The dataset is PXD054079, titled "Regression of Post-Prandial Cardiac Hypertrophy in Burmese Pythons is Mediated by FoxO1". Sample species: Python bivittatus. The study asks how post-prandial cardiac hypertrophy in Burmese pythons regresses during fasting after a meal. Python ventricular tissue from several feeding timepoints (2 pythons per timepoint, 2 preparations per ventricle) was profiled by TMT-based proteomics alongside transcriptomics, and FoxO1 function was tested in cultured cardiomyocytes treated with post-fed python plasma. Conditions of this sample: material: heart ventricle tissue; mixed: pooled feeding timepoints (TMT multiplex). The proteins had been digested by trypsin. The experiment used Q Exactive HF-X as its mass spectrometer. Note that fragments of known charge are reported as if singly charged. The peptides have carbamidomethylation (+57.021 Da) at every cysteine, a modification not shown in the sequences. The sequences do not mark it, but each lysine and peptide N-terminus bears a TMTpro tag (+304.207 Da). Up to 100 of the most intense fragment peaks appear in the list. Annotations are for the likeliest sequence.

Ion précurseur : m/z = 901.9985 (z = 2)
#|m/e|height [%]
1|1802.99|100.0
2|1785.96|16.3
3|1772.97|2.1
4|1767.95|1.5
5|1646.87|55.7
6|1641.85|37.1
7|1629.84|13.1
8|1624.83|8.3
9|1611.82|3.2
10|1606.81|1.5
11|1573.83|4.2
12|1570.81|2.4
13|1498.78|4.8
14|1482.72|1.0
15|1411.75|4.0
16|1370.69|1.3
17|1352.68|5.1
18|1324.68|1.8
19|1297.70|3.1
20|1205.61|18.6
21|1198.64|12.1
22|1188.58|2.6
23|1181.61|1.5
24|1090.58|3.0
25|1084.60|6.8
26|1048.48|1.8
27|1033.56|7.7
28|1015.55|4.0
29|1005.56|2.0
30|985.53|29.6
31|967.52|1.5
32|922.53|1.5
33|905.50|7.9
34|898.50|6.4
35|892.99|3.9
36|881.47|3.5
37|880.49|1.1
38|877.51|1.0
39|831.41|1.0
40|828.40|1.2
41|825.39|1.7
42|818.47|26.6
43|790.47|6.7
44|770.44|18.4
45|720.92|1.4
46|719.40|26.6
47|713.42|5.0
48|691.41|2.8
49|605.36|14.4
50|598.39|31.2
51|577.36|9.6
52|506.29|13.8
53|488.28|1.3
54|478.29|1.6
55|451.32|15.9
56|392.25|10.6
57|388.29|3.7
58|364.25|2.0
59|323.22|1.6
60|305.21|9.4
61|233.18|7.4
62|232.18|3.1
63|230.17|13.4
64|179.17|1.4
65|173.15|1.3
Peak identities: 451.32 -> y(1) +K, 598.39 -> y(2) +F, 713.42 -> y(3) +D, 770.44 -> y(4) +G, 898.50 -> y(5) +Q, 985.53 -> y(6) +S, 1084.60 -> y(7) +V, 1198.64 -> y(8) +N, 1297.70 -> y(9) +V, 1411.75 -> y(10) +N, 392.25 -> b(1) +S, 506.29 -> b(2) +N, 605.36 -> b(3) +V, 719.40 -> b(4) +N, 818.47 -> b(5) +V, 905.50 -> b(6) +S, 1033.56 -> b(7) +Q, 1090.58 -> b(8) +G, 1205.61 -> b(9) +D, 1352.68 -> b(10) +F, 880.49 -> y(5)-H2O, 881.47 -> y(5)-NH3, 967.52 -> y(6)-H2O, 1181.61 -> y(8)-NH3, 488.28 -> b(2)-H2O, 1015.55 -> b(7)-H2O, 1188.58 -> b(9)-NH3, 364.25 -> a(1), 478.29 -> a(2), 577.36 -> a(3), 691.41 -> a(4), 790.47 -> a(5), 877.51 -> a(6), 1005.56 -> a(7), 1324.68 -> a(10), 892.99 -> p-H2O++, 1802.99 -> p, 305.21 -> whole tag
Putative peptide: SNVNVSQGDFK
Match confidence: almost certain, 99%
Next best: none
Elemental formula: C66[13C]14H129N17[15N]4O25 | Monoisotopic mass: 1801.9820 Da | Intensity explained: 69% | Backbone bonds with an ion: 10 of 10 | Protein: Xin actin-binding repeat-containing protein 1-like (LOC103065898, A0A9F5MTW9) | Taxon: Python bivittatus